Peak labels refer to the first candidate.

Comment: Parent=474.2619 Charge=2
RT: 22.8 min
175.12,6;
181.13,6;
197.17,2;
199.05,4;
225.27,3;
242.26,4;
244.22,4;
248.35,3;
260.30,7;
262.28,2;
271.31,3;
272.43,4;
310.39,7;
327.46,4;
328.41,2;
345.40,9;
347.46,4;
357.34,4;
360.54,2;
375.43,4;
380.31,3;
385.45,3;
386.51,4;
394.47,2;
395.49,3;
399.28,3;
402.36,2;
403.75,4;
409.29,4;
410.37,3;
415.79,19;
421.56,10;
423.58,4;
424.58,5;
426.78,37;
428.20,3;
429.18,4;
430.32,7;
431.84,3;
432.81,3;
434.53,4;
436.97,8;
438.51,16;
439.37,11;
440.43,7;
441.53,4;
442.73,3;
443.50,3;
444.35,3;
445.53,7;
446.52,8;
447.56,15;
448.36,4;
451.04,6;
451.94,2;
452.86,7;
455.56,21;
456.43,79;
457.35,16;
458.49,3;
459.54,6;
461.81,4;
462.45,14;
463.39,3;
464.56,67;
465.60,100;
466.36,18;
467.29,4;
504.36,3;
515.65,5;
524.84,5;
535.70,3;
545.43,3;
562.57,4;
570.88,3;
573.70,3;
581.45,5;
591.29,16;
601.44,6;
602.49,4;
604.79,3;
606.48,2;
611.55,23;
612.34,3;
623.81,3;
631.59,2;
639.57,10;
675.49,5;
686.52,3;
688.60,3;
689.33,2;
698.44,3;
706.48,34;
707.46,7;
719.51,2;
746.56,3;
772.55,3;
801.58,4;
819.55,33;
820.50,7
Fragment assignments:
  175.12 y1 +R
  262.28 y2 +S
  375.43 y3 +L
  504.36 y4 +E
  591.29 y5 +S
  706.48 y6 +D
  819.55 y7 +L
  242.26 b2 +KL
  686.52 b6
  225.27 b2-NH3
  465.60 p-H2O++
  707.46 y6 isotope
  820.50 y7 isotope
Peptide: KLDSELSR, 99%
Modified residues: none
Chemical formula: C39H70N12O15
Monoisotopic mass: 946.5084 Da
Mass error: +0.9 ppm
Bonds covered: 7 of 7
Organism: Mus musculus

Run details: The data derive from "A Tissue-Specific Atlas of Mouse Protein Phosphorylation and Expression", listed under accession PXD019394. The biological material was derived from Mus musculus. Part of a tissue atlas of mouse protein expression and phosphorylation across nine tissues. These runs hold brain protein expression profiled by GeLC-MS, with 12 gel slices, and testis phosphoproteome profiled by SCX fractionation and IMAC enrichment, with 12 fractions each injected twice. Recorded for this sample: run type: fraction series; material: brain; extract: whole proteome, in-gel tryptic digest; fraction: 3. Peptides were generated by digestion with trypsin. Recorded with CID fragmentation (instrument: LTQ Orbitrap). Fragments were measured at unit resolution, so match them within 0.5 m/z.